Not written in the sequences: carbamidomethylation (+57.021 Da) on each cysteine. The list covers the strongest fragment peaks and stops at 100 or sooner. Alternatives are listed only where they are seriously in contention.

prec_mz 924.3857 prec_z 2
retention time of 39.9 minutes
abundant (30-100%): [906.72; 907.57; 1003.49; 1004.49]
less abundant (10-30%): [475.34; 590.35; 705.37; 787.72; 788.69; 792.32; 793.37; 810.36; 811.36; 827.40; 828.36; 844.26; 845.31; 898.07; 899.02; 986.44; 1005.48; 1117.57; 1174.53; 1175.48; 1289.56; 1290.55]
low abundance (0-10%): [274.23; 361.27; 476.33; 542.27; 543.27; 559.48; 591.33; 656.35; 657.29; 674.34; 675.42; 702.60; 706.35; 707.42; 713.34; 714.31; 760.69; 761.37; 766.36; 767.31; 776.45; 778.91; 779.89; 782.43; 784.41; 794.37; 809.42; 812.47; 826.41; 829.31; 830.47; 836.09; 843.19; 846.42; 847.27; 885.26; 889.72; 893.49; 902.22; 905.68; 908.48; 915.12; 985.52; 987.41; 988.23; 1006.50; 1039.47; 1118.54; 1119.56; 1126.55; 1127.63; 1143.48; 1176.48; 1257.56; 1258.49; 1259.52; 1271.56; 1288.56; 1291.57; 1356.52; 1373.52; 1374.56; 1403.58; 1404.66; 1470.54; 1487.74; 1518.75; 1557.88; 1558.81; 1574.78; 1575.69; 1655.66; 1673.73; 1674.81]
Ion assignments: y3 (361.27), y4 (475.34), y5 (590.35), y6 (705.37), y7 (792.32), y9 (1003.49), y10 (1117.57), y11 (1174.53), y12 (1289.56), y13 (1403.58), b6 (674.34), b8 (845.31), b11 (1143.48), b12 (1258.49), b13 (1373.52), b16 (1673.73), y9-H2O (985.52), y9-NH3 (986.44), y12-H2O (1271.56), y15-H2O++ (778.91), b5-NH3 (542.27), b6-H2O (656.35), b7-H2O (713.34), b7-NH3 (714.31), b8-H2O (827.40), b8-NH3 (828.36), b10-NH3 (1039.47), b11-NH3 (1126.55), b13-NH3 (1356.52), b14-NH3 (1470.54), b16-H2O (1655.66), y4 iso1 (476.33), y5 iso1 (591.33), b6 iso1 (675.42), y6 iso1 (706.35), b8-NH3 iso1 (829.31), b8 iso1 (846.42), y9-NH3 iso1 (987.41), y9 iso1 (1004.49), y10 iso1 (1118.54), y11 iso1 (1175.48), y12 iso1 (1290.55), b13 iso1 (1374.56), y13 iso1 (1404.66), b16 iso1 (1674.81)
Possible identities:
  CLGNNN(+0.98)GNPNSDDNSVR (confidence 0.85)
  CLGNN(+0.98)NGNPNSDDNSVR (confidence 0.15)
Modified residues: deamidation on N6 | Molecular formula: C69H110N26O32S | Precursor mass error: +3.7 ppm | Share of listed intensity explained: 53% | Cleavages seen: 11 of 16 | Taxon: Amphora coffeiformis | Neutral mass: 1846.757 Da | Order not shown by the fragments: C1-N4, P9-N10, S15-V16

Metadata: The sample was sourced from Amphora coffeiformis. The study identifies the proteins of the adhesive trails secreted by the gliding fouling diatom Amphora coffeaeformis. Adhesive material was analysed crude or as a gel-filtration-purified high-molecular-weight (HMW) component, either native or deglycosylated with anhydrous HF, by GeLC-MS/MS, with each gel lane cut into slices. The sample: material: adhesive trail material. Proteins were cut into peptides with trypsin. Fragmented by CID. Expect fragment mass errors of up to 0.5 m/z.